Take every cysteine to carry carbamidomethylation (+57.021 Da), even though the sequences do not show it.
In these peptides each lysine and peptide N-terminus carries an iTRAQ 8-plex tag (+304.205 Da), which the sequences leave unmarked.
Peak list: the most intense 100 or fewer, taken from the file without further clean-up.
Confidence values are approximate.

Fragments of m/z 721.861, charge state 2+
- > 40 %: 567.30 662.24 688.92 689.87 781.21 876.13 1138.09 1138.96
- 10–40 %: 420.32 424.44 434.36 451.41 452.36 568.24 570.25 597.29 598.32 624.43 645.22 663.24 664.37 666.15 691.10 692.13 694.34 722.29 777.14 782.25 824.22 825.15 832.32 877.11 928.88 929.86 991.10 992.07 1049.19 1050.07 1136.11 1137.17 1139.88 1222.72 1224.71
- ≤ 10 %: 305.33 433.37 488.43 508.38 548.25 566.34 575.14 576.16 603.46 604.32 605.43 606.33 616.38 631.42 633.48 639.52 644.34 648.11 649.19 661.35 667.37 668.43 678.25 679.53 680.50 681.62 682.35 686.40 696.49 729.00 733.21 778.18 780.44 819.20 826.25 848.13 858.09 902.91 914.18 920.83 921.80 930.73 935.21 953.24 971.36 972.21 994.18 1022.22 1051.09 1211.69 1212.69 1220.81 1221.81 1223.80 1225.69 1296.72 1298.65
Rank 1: FDVDNGTSAGR
Match confidence: confident
Elemental formula: C53[13C]7H95N18[15N]O22 | Theoretical neutral mass: 1441.7104 Da | Matched intensity: 32% | Bonds covered: 5 of 10 | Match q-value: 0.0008 | Measured neutral mass: 1441.707 Da | Order not shown by the fragments: G6-R11
Fragment matches:
548.25  y6
567.30  b2
568.24  b2 isotope
648.11  b3-18
662.24  y7
663.24  y7 isotope
666.15  b3
777.14  y8
778.18  y8 isotope
781.21  b4
782.25  b4 isotope
858.09  y9-18
876.13  y9
877.11  y9 isotope
935.21  b6-17
991.10  y10
992.07  y10 isotope

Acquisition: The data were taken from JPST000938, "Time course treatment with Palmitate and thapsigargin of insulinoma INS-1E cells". The biological source of the sample is Rattus rattus. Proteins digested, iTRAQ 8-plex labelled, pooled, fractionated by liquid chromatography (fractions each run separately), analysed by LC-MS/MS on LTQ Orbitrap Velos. Conditions of this sample: material: INS-1E insulinoma cells; strain: INS-1E. Peptides were produced with trypsin as the protease. Instrument: LTQ Orbitrap Velos (fragmentation by CID). The fragment scans are low resolution (about ±0.5 m/z).